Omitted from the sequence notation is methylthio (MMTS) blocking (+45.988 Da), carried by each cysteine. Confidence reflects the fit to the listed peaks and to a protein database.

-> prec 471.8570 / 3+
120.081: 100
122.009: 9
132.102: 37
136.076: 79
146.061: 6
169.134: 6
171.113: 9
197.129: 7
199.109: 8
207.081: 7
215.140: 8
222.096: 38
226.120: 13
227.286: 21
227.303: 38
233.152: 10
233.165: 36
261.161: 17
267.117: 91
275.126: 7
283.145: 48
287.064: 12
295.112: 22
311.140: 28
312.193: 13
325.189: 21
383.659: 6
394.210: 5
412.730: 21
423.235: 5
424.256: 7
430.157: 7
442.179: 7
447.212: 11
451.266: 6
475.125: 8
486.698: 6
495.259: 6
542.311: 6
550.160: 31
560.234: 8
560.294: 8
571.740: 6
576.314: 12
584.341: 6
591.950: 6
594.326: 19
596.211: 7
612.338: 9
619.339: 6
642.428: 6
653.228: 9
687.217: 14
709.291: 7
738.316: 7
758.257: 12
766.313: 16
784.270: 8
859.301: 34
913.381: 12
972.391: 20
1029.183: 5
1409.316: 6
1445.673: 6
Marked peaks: y2 +MG = 207.081 | y5 +HCG = 550.160 | y6 +H = 687.217 | y7 +A = 758.257 | y8 +T = 859.301 | y8++ = 430.157 | y9 +L = 972.391 | y9++ = 486.698 | y10++ +F = 560.234 | b2 +MY = 295.112 | b3 +F = 442.179 | a2 = 267.117 | int(LT-H2O) = 197.129 | int(LT) = 215.140 | int(FL-CO) = 233.165 | int(FL) = 261.161 | int(HH) = 275.126 | int(YF-CO) = 283.145 | int(HC) = 287.064 | int(YF) = 311.140 | int(LTAH) = 423.235 | int(TAHH) = 447.212 | int(HCGM) = 475.125 | imm. F = 120.081 | imm. Y = 136.076
Top candidate: MYFLTAHHCGMG
Confidence: very strong
Precursor error: -0.4 ppm; Share of listed intensity explained: 58%; Cleavages seen: 7 of 11; From protein: Protease 1 (P15636); Protein positions: 255-266; Measured neutral mass: 1412.549 Da; Residues the ladder does not order: M1-Y2, H8-G10, M11-G12

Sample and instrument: The analysed material came from Arabidopsis thaliana. The sample: strain: Col-0; material: seedlings, 7-day-old; extract: streptavidin pull-down of biotinylated proteins, on-bead trypsin digest. The proteins had been digested by trypsin. Peptides were fragmented with HCD and the spectra were recorded on Orbitrap Exploris 480.